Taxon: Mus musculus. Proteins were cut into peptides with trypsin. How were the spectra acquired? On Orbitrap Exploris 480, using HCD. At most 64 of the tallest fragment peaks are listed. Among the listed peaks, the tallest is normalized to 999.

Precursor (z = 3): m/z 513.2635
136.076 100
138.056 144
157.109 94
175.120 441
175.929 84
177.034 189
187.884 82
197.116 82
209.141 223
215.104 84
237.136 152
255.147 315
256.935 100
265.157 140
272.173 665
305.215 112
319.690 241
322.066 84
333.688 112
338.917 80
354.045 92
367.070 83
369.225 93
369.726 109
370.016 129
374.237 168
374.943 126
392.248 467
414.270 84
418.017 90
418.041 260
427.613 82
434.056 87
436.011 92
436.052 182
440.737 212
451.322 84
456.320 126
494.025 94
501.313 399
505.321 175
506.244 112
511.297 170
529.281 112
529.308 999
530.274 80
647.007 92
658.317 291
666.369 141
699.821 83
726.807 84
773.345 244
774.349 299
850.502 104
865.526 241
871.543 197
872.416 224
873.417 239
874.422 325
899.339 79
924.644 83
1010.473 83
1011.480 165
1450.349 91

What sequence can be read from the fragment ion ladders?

Precursor m/z 513.2635 at 3+ works out to 1536.769 Da neutral mass.

y ladder, starting at 19.018 for water plus a proton, read from the C-terminus:
y1 175.120: +156.102 = R
y2 272.173: +97.053 = P
y(n) 658.317: +386.144 = a gap that this step does not resolve
y(n) 773.345: +115.028 = D
y(n) 872.416: +99.071 = V
Last y ion to MH+: 665.36 = a gap that this step does not resolve

Stepping through the b ions from the N-terminus, beginning from a proton (1.007):
b1 392.248: +391.241 = S with the terminal +304.21
b2 529.308: +137.060 = H
b3 666.369: +137.061 = H

Putting the steps together: (+304.21)-SHHVD[386.144]PR. This is not a full sequence.

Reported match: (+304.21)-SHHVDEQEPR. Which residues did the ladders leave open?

The gap of 386.144 is EQE, calculated 386.144.
Peptide mass: 1536.761 Da (calculated).

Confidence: 99%
Annotation:
529.31  b2
272.17  y2
392.25  b1
175.12  y1
501.31  a2
255.15  y2-NH3
658.32  y5
773.35  y6
873.42  y7+i
872.42  y7
209.14  int. HV-CO
440.74  b5(2+)
511.30  b2-H2O
237.14  int. HV
666.37  b3
265.16  b2(2+)
305.22  whole tag
333.69  b3(2+)
157.11  y1-H2O
215.10  int. VD